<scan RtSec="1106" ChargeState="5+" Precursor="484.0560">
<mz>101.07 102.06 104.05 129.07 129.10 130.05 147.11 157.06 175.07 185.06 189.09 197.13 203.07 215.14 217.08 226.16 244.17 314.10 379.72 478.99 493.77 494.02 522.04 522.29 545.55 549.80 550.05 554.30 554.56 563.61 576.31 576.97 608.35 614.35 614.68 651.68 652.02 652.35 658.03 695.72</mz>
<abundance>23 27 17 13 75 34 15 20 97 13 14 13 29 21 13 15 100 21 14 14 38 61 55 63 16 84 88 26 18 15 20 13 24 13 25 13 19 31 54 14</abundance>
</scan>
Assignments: y2 (244.17), a2 (175.07), y1-H2O (129.10), y16+++ (658.03), b2 (203.07), imm E (102.06), y15+++ M+1 (614.68), imm Q (101.07), b3-H2O (314.10), imm M (104.05), y1 (147.11), y2-H2O (226.16), y17+++ (695.72), y6++ (379.72), y15+++ (614.35), b2-H2O (185.06)
Plausible peptides:
  DSEIMQQKQKKANEKKEEPK [90%]
Formula: C101H174N30O36S
Monoisotopic mass: 2415.2428 Da
Precursor mass error: +0.3 ppm
Intensity explained: 43%
Organism: Homo sapiens
Measured neutral mass: 2415.244 Da
Residues whose order the peaks leave open: D1-S2, Q6-E14, K15-E18

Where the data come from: Biological source: Homo sapiens. Experimental condition: strain: K562; material: cytoplasmic fraction; extract: total protein; method: nanoLC-MS/MS Q Exactive Plus, data-dependent. The proteins underwent trypsin digestion. The fragments were produced by HCD.